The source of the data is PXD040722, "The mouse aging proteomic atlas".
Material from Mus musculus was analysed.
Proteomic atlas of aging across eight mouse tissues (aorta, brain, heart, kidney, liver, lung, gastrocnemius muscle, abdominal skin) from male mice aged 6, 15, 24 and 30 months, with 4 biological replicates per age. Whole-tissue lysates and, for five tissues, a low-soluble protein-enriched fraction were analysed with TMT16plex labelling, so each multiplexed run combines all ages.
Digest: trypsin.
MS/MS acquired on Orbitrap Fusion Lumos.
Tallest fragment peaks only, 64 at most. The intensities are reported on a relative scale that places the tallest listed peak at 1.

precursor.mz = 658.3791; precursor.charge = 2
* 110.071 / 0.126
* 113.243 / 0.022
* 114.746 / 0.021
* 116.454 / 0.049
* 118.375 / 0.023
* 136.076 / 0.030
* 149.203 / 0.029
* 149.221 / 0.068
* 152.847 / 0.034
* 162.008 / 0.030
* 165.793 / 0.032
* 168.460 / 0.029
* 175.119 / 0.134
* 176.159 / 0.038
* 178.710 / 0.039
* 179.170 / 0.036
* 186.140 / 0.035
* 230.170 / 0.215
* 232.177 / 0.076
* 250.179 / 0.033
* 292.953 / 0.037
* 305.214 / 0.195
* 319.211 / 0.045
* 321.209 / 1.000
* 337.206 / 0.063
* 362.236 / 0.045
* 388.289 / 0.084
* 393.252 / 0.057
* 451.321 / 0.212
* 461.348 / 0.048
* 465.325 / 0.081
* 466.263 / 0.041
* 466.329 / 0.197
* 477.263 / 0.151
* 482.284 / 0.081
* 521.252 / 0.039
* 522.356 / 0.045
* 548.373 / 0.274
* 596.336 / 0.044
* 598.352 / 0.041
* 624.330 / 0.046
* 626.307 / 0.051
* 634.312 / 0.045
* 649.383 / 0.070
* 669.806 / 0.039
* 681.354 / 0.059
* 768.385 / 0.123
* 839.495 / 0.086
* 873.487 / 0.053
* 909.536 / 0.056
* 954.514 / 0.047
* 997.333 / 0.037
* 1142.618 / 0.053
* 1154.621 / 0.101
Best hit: (tmtpro)-GDFGSPK(tmtpro) (prob. 99%)
Mods: a TMTpro tag on the N-terminus and a TMTpro tag on K7
Chemical formula: C47[13C]14H96N10[15N]4O17
Monoisotopic mass: 1314.7429 Da
Share of listed intensity explained: 27%
Backbone bonds with an ion: 6 of 6
Source protein: Damage specific DNA binding protein 1 (Ddb1, A0A494BAF6)
Protein's organism: Mus musculus
Measured neutral mass: 1314.744 Da
Stretches of unproven order: none
Fragment ions: 451.321: y1 | 548.373: y2 | 839.495: y5 | 954.514: y6 | 362.236: b1 | 477.263: b2 | 624.330: b3 | 681.354: b4 | 768.385: b5 | 596.336: a3 | 305.214: whole tag